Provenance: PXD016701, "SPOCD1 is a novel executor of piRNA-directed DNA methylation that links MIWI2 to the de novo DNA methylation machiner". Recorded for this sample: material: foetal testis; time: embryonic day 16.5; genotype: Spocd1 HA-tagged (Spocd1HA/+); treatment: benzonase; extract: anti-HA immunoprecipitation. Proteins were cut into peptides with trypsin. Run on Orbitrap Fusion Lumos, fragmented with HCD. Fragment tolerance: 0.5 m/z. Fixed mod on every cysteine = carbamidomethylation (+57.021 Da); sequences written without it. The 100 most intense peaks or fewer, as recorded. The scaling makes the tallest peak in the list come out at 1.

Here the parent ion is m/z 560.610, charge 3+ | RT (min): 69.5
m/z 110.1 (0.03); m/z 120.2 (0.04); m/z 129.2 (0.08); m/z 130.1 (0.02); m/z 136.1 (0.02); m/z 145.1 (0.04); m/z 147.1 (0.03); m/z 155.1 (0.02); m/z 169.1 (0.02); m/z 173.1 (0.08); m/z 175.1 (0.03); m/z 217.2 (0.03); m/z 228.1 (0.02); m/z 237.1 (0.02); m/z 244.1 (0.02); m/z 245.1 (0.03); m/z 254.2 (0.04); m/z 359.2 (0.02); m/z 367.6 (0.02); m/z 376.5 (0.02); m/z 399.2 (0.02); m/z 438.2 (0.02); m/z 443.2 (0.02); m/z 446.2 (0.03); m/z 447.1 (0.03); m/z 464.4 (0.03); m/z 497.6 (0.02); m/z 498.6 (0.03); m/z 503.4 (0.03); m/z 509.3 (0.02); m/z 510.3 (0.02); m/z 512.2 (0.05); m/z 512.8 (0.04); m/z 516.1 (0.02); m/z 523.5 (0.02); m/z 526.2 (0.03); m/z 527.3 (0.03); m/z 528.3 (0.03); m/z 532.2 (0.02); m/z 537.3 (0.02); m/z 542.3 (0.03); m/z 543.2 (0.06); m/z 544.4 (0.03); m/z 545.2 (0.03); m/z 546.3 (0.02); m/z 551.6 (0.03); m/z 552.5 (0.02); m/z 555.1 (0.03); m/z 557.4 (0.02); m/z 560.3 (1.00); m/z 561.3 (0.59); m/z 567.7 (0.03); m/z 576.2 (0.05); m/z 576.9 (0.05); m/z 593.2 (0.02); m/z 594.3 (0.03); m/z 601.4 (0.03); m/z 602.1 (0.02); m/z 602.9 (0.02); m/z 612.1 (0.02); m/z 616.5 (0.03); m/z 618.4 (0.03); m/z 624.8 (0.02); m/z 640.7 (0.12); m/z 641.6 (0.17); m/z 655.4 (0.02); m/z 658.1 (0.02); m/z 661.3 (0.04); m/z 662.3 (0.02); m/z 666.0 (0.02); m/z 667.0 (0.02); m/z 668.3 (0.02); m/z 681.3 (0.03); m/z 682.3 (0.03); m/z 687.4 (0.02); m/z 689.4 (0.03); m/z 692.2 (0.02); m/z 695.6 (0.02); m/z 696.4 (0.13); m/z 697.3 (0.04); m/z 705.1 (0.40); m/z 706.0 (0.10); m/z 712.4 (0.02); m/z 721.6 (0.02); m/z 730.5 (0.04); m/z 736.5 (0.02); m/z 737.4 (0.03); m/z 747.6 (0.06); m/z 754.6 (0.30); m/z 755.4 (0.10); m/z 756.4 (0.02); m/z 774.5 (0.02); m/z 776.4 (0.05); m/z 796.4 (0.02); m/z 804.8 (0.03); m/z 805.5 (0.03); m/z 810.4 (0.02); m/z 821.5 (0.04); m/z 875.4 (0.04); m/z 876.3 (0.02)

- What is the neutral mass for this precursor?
  It comes to 1678.808 Da, via (m/z − 1.00728) × 3.

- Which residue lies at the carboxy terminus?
  Arginine (R)

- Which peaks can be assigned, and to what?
  imm(F) = 120.2, b2 = 173.1, y1 = 175.1, b3-H2O = 254.2, y9 2+ = 576.2, y10 2+ = 640.7, y5 = 641.6, y11 2+ = 705.1, b7 or y12 2+ = 754.6

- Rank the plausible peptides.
    ATVQEQPERDFFGR (prob. 0.99)

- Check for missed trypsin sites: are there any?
  Missed sites: 1, after R9.

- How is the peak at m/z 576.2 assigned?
  The ion at m/z 576.2 is y9 2+, corresponding to the last 9 residues (QPERDFFGR), charge 2+.

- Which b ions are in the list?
  b2.

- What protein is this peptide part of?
  Chromosome transmission fidelity protein 18 homolog (Chtf18, Q8BIW9), residues 900 to 913.